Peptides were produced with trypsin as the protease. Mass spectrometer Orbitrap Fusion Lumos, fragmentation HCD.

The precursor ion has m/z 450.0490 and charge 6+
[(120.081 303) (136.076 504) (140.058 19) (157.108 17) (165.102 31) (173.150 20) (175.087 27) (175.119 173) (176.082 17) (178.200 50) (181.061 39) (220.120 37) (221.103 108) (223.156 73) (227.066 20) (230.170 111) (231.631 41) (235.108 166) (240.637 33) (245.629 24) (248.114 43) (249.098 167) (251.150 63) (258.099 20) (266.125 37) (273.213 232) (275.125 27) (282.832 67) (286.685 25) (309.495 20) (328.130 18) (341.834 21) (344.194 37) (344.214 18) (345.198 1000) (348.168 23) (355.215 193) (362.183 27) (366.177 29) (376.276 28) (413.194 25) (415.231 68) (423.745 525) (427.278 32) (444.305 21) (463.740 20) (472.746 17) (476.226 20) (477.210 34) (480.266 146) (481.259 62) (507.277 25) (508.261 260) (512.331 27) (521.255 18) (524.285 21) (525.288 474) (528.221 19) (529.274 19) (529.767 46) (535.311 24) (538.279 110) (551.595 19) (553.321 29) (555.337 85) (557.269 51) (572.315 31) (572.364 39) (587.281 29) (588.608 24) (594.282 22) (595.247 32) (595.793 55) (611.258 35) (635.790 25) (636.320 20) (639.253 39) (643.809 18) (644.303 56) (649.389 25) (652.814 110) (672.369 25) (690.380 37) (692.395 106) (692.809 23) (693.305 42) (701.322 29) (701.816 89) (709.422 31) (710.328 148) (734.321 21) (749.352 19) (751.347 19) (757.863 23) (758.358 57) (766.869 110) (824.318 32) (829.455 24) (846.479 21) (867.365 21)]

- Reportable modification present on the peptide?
  Yes. What should be reported: a TMT 6/10/11-plex tag on the N-terminus.

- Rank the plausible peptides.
  [TMT6plex]-DYQDFQHLDNDNDHHQLRR (prob. 99%)

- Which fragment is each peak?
  * 120.08 = immonium F
* 136.08 = immonium Y
* 157.11 = y1-H2O
* 175.12 = y1
* 223.16 = int(HL-CO)
* 230.17 = whole tag
* 251.15 = int(HL)
* 266.13 = int(QH)
* 275.13 = int(HH)
* 282.83 = y6+++
* 286.69 = y4++
* 345.20 = b1
* 355.22 = y5++
* 366.18 = int(HLD)
* 413.19 = int(FQH)
* 415.23 = y6-NH3++
* 423.75 = y6++
* 427.28 = y3-NH3
* 444.31 = y3
* 472.75 = y7-NH3++
* 480.27 = a2
* 481.26 = y7++
* 508.26 = b2
* 528.22 = int(DFQH)
* 529.27 = y8-H2O++
* 529.77 = y8-NH3++
* 535.31 = int(HQLR)
* 538.28 = y8++
* 555.34 = y4-NH3
* 557.27 = y13+++
* 572.36 = y4
* 587.28 = y9-NH3++
* 595.79 = y9++
* 636.32 = b3
* 643.81 = y10-H2O++
* 644.30 = y10-NH3++
* 652.81 = y10++
* 692.40 = y5-NH3
* 701.32 = y11-H2O++
* 701.82 = y11-NH3++
* 709.42 = y5
* 710.33 = y11++
* 734.32 = b4-NH3
* 751.35 = b4
* 757.86 = y12-H2O++
* 758.36 = y12-NH3++
* 766.87 = y12++
* 829.46 = y6-NH3
* 846.48 = y6

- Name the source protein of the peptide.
  Asialoglycoprotein receptor 1 (Asgr1, P34927), residues 4 to 22.